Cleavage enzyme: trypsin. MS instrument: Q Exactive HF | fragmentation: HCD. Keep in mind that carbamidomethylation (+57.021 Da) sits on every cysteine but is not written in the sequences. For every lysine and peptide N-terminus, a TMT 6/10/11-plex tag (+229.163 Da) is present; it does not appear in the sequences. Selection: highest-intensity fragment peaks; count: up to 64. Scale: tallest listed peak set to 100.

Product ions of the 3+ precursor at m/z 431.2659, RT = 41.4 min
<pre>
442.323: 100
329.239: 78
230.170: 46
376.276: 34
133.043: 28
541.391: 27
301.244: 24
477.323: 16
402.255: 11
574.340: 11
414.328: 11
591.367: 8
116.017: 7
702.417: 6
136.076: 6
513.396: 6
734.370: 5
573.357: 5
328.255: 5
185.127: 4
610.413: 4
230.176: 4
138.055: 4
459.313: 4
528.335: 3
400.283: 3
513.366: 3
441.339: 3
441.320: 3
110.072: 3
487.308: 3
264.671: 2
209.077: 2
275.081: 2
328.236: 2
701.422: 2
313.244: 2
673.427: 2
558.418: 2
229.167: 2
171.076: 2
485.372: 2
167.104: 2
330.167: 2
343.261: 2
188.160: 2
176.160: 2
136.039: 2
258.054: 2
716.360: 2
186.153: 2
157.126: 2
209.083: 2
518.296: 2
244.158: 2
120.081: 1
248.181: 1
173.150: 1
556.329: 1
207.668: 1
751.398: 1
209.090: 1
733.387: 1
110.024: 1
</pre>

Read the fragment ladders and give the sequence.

At charge 3+, a precursor m/z of 431.2659 gives a neutral mass of 1290.776 Da.

y ladder (C-terminus first), start = water + proton (19.018):
y1 376.276: +357.258 = K(+229.16)
y2 477.323: +101.047 = T
y3 591.367: +114.044 = N
y4 751.398: +160.031 = C(+57.02)
The last y ion falls 540.39 short of MH+, which corresponds to a gap, not read here

b series read N-terminus first; origin at a proton (1.007):
b1 329.239: +328.232 = V with the terminal +229.16
b2 442.323: +113.084 = L/I
b3 541.391: +99.068 = V
b4 701.422: +160.031 = C(+57.02)
What remains between the final b ion and the whole peptide (MH+, less water)? 572.35 = a gap, not read here

Matched to VIVCNTK, 1290.774 Da calc. Caveat: nothing in these steps tells L from I.

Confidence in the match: almost certain, 99%
Peak assignments: C(cam) immonium 133.043, tag ion 230.170, internal-CN 275.081, a1 301.244, b1 329.239, y1 376.276, a2 414.328, b2 442.323, y2-H2O 459.313, y2 477.323, a3 513.396, b3 541.391, y3-H2O 573.357, y3-NH3 574.340, y3 591.367, a4 673.427, b4 701.422, y4-H2O 733.387, y4-NH3 734.370, y4 751.398